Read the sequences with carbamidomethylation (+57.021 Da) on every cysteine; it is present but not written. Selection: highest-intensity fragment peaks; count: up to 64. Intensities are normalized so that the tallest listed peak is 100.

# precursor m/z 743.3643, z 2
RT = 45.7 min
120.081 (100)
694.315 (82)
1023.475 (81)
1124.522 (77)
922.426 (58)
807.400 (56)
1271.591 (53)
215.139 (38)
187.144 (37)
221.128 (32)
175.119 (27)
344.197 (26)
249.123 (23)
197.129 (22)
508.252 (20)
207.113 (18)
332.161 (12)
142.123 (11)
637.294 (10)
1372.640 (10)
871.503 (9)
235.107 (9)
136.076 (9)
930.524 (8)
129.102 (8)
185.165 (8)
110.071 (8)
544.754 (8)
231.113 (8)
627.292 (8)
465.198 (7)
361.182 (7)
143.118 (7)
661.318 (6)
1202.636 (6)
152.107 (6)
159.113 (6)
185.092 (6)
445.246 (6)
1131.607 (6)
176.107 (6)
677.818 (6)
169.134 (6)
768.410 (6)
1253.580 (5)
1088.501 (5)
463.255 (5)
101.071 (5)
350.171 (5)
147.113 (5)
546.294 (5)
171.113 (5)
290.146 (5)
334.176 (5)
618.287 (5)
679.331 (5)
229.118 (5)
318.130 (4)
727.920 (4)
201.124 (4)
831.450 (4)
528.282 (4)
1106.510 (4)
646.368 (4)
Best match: LTFTTDLGEFADR - secure, 99%
Modified residues: none; Molecular formula: C66H100N16O23; Precursor error: -0.5 ppm; Explained intensity: 82%; Cleavages seen: 12 of 12; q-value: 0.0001; Residues whose order the peaks leave open: none
Assignments:
| m/z | ion |
|---|---|
| 120.081 | immonium F |
| 143.118 | LG-CO internal |
| 171.113 | LG internal |
| 175.119 | y1 |
| 187.144 | a2 |
| 197.129 | b2-H2O |
| 201.124 | DL-CO internal |
| 215.139 | b2 |
| 221.128 | TF-CO internal |
| 229.118 | DL internal |
| 231.113 | TF-H2O internal |
| 249.123 | TF internal |
| 290.146 | y2 |
| 318.130 | TTD internal |
| 332.161 | TFT-H2O internal |
| 344.197 | b3-H2O |
| 350.171 | TFT internal |
| 361.182 | y3 |
| 445.246 | b4-H2O |
| 463.255 | b4 |
| 465.198 | FTTD internal |
| 508.252 | y4 |
| 546.294 | b5-H2O |
| 627.292 | y11-H2O^2+ |
| 637.294 | y5 |
| 661.318 | b6-H2O |
| 677.818 | y12-H2O^2+ |
| 679.331 | b6 |
| 694.315 | y6 |
| 807.400 | y7 |
| 922.426 | y8 |
| 1023.475 | y9 |
| 1106.510 | y10-H2O |
| 1124.522 | y10 |
| 1253.580 | y11-H2O |
| 1271.591 | y11 |
| 1372.640 | y12 |

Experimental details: Proteolysis was carried out with trypsin. The spectra come from Orbitrap Exploris 480, and fragmentation was by HCD.